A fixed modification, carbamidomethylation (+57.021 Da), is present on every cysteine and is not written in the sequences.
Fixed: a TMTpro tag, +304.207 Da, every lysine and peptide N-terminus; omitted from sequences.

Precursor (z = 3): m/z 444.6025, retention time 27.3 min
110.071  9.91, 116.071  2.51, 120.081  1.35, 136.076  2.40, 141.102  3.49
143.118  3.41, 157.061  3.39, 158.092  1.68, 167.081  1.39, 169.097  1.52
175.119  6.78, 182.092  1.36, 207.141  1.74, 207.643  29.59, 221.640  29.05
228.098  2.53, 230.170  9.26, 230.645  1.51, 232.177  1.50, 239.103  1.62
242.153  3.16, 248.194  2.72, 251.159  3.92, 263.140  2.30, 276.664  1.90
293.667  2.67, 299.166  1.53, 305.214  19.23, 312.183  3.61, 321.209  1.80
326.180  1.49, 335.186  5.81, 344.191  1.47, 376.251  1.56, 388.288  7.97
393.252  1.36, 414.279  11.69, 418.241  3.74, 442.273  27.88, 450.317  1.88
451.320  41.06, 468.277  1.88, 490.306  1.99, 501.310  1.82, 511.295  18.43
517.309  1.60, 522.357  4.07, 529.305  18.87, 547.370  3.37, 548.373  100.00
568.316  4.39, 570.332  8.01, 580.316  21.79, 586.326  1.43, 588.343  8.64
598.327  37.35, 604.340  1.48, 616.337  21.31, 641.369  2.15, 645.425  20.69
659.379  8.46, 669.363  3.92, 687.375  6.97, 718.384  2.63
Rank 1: HSSAPPK
Match confidence: almost certain, 99%
Mods: only the fixed ones | Formula: C47[13C]14H100N12[15N]4O16 | Calculated mass: 1330.7854 Da | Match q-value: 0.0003 | Precursor neutral mass: 1330.786 Da | Residues the ladder does not order: none
Peak labels:
ion	m/z
immonium H	110.071
int(AP-CO)	141.102
int(AP)	169.097
b(1)^2+	221.640
intact tag	305.214
b(4)-H2O^2+	335.186
b(4)^2+	344.191
a(1)	414.279
b(1)	442.273
y(1)	451.320
a(2)	501.310
b(2)-H2O	511.295
b(2)	529.305
y(2)	548.373
a(3)	588.343
b(3)-H2O	598.327
b(3)	616.337
y(3)	645.425
a(4)	659.379
b(4)-H2O	669.363
b(4)	687.375

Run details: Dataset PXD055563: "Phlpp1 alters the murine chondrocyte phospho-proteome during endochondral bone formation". In terms of species, the sample is from Mus musculus. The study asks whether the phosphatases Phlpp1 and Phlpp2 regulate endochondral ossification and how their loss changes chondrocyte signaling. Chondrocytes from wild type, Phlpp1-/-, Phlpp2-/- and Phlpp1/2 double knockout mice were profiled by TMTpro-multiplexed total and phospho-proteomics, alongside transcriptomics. Sample details: material: chondrocytes; extract: total protein (unenriched); fraction: 06. Cleaved with trypsin. MS instrument: Orbitrap Fusion Lumos.